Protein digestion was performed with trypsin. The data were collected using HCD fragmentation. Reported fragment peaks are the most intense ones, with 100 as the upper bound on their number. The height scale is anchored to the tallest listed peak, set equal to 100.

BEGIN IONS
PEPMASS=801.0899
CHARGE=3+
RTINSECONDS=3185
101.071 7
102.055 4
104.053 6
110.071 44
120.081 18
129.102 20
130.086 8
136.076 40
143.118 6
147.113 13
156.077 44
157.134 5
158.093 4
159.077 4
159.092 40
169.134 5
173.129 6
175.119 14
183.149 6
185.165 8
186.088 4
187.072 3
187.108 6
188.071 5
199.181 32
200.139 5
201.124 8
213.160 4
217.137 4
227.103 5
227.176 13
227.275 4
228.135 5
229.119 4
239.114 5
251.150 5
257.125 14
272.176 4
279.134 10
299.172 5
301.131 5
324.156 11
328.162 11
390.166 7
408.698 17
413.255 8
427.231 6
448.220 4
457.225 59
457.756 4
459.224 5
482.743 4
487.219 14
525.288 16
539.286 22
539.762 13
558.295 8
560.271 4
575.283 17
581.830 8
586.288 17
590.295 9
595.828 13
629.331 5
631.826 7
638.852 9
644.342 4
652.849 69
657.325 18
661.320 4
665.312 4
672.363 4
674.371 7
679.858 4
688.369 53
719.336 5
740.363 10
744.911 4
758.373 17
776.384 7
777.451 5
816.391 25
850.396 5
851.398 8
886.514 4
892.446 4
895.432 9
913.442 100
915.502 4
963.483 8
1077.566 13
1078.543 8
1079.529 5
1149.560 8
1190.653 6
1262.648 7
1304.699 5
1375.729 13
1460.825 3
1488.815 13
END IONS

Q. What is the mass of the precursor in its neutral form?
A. (m/z − 1.00728) × 3 = 2400.248 Da.

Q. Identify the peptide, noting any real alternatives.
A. LLWLNHHYINALPPEYVATH
Estimated confidence: near certain

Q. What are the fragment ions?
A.
Imm-E 102.06
Imm-H 110.07
Imm-Y 136.08
y1 156.08
internal NA-CO 158.09
Imm-W 159.09
internal NA 186.09
a2 199.18
internal LN-CO 200.14
internal PE 227.10
b2 227.18
internal LN 228.14
y2-H2O 239.11
y2 257.13
internal INA 299.17
internal HY 301.13
internal PPE 324.16
y3 328.16
internal PEY 390.17
y7++ 408.70
b3 413.26
y4 427.23
y8-H2O++ 448.22
y8++ 457.23
b7++ 457.76
internal PPEY 487.22
b8++ 539.29
internal PEYVA 560.27
internal PPEYV 586.29
y5 590.30
b9++ 595.83
b10-NH3++ 644.34
b10++ 652.85
internal PPEYVA 657.33
internal PEYVAT 661.32
b11-NH3++ 679.86
b11++ 688.37
y6 719.34
b12++ 744.91
y7 816.39
y8-H2O 895.43
y8 913.44
b8 1077.57
y18-NH3++ 1079.53
b9 1190.65
b10 1304.70
b11 1375.73
a12 1460.83
b12 1488.82

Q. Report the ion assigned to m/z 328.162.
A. At m/z 328.162: y3, corresponding to the last 3 residues (ATH), charge 1+.

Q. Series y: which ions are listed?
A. y1, y2, y3, y4, y5, y6, y7 and y8.